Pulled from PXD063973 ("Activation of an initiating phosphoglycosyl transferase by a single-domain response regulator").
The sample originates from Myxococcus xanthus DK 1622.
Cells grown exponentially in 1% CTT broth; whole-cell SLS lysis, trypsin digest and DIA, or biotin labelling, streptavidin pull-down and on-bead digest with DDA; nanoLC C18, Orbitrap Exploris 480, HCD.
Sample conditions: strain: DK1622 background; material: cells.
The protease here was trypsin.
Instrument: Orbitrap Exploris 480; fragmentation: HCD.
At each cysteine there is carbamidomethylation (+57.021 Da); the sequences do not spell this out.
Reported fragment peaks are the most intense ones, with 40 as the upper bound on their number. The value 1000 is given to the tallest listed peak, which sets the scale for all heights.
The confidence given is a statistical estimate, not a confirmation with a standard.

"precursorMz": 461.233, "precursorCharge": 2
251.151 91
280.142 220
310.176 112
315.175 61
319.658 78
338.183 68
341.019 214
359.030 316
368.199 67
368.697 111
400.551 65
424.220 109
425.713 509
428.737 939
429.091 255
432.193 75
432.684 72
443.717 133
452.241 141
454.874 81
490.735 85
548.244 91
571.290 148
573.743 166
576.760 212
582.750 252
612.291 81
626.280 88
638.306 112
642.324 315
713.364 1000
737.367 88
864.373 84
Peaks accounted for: 310.176 [y2 +YK] | 424.220 [y4 +GG] | 571.290 [y5 +F] | 642.324 [y6 +A] | 713.364 [y7 +A] | 425.713 [y8 2+ +H] | 280.142 [b3 +AHA] | 612.291 [b7]
Top hit: AHAAFGGYK - near certain
Modifications: none; Backbone bonds with an ion: 6 of 8; From protein: Aldehyde dehydrogenase family protein (MXAN_5040, Q1D2C8); Residues: 464-472; Organism: Myxococcus xanthus; Measured neutral mass: 920.451 Da; Termini: one end was not made by the enzyme